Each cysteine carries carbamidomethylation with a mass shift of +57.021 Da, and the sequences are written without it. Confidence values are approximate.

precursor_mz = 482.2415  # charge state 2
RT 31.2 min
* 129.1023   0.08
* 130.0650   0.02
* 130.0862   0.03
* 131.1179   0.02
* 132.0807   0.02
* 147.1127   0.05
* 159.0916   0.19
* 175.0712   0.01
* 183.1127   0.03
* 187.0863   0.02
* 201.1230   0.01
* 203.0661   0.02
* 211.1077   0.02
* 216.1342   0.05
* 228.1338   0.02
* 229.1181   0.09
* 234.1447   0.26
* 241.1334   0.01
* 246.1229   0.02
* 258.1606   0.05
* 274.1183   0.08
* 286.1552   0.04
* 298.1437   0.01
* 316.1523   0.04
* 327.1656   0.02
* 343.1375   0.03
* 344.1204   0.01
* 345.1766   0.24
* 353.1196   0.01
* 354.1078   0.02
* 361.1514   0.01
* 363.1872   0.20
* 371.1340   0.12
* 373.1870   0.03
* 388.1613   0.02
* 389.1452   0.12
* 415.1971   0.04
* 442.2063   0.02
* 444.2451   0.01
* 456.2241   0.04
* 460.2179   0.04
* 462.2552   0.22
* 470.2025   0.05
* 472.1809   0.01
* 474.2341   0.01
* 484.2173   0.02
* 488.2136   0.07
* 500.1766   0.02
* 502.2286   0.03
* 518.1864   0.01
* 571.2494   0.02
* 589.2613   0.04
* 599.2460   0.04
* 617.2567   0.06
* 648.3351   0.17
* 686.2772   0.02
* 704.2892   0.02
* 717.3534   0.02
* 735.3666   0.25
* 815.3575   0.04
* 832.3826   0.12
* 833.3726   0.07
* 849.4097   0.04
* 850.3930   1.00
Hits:
1) IN(+0.98)SWVESK | 0.99
Modifications: deamidation on N2
Chemical formula: C43H66N10O15
Calculated monoisotopic mass: 962.4709 Da
Error: -2.6 ppm
Source protein: Serpin B13 (SERPINB13, Q9UIV8)
Position in protein: 148-155
Organism: Homo sapiens
Precursor neutral mass: 962.468 Da
Residues whose order the peaks leave open: none
Peak annotations: y7 = 850.3930; y2 = 234.1447; y6 = 735.3666; y3-18 = 345.1766; y4 = 462.2552; y3 = 363.1872; imm. W = 159.0916; y5 = 648.3351; internal-N(+0.98)SW-18 = 371.1340; y7-18 = 832.3826; internal-N(+0.98)SW = 389.1452; b2 = 229.1181; internal-SW = 274.1183; y1-18 = 129.1023; y7-17 = 833.3726; internal-N(+0.98)SWV = 488.2136; y1 = 147.1127; y2-18 = 216.1342; internal-WV-28 = 258.1606; internal-WV = 286.1552; internal-WVE = 415.1971; b3 = 316.1523; y1-17 = 130.0862; internal-SWV = 373.1870; b4 = 502.2286; internal-SW-28 = 246.1229; b2-18 = 211.1077; b4-18 = 484.2173; y6-18 = 717.3534; internal-N(+0.98)S = 203.0661; internal-N(+0.98)S-28 = 175.0712; y4-18 = 444.2451; a4 = 474.2341; a2 = 201.1230

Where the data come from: Organism: Homo sapiens. The enzyme used for digestion was trypsin. Ion dissociation was performed by HCD.